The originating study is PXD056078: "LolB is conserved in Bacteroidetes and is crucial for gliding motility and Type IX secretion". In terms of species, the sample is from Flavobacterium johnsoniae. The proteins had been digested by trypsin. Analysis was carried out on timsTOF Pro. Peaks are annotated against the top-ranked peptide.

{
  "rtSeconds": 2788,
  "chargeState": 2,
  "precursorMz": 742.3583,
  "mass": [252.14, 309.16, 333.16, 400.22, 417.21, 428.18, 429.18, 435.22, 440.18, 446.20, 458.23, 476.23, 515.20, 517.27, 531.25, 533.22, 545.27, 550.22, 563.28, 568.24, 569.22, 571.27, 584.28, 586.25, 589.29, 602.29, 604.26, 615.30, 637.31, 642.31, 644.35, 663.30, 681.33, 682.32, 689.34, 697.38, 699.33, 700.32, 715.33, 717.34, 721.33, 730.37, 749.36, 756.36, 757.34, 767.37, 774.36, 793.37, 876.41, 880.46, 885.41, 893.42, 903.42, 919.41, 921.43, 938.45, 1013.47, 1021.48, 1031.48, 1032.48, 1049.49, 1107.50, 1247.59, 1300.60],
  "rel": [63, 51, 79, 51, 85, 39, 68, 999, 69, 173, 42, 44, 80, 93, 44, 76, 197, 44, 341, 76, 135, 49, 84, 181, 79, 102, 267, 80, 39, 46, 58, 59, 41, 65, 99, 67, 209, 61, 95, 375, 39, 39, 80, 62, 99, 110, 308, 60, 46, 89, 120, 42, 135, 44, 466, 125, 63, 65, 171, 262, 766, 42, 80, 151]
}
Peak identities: 435.22 -> y4; 563.28 -> y5 +Q; 767.37 -> y7 +GF; 880.46 -> y8 +L; 533.22 -> b5; 604.26 -> b6 +A; 717.34 -> b7 +L; 774.36 -> b8 +G; 921.43 -> b9 +F; 1049.49 -> b10 +Q; 1247.59 -> b12 +PT; 417.21 -> y4-18; 545.27 -> y5-18; 749.36 -> y7-18; 428.18 -> b4-18; 586.25 -> b6-18; 699.33 -> b7-18; 700.32 -> b7-17; 756.36 -> b8-18; 757.34 -> b8-17; 903.42 -> b9-18; 1031.48 -> b10-18; 689.34 -> a7; 333.16 -> internal GFQ
Peptide matches:
1. QSTESALGFQPTAF | 99%
Elemental formula: C66H98N16O23
Calculated monoisotopic mass: 1482.6991 Da
Precursor error: +2.0 ppm
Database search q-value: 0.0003
Organism: Flavobacterium johnsoniae
Observed mass: 1482.702 Da
Termini: one end was not made by the enzyme